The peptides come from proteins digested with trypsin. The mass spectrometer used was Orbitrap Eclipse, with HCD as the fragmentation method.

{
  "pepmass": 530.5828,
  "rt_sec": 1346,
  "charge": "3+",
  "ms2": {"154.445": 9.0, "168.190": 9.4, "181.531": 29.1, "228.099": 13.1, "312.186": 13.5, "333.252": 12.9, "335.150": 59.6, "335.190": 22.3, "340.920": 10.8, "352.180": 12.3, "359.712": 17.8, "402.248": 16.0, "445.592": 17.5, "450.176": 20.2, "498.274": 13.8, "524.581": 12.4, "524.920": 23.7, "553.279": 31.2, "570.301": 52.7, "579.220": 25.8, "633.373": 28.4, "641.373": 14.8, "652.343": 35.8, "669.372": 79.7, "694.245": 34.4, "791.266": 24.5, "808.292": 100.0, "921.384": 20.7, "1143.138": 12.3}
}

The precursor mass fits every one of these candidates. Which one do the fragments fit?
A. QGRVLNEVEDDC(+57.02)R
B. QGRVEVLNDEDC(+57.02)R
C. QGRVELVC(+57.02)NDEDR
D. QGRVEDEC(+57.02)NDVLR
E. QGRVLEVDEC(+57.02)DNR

B, sequence QGRVEVLNDEDC(+57.02)R. Number of matched b and y ions: 3 for A, 9 for B, 2 for C, 1 for D and 1 for E.

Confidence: 99%
Assigned peaks:
m/z 335.150: y2
m/z 450.176: y3
m/z 579.220: y4
m/z 694.245: y5
m/z 808.292: y6
m/z 921.384: y7
m/z 570.301: b5
m/z 669.372: b6
m/z 335.190: b6++
m/z 791.266: y6-NH3
m/z 553.279: b5-NH3
m/z 652.343: b6-NH3
m/z 641.373: a6
m/z 524.581: precursor-H2O+++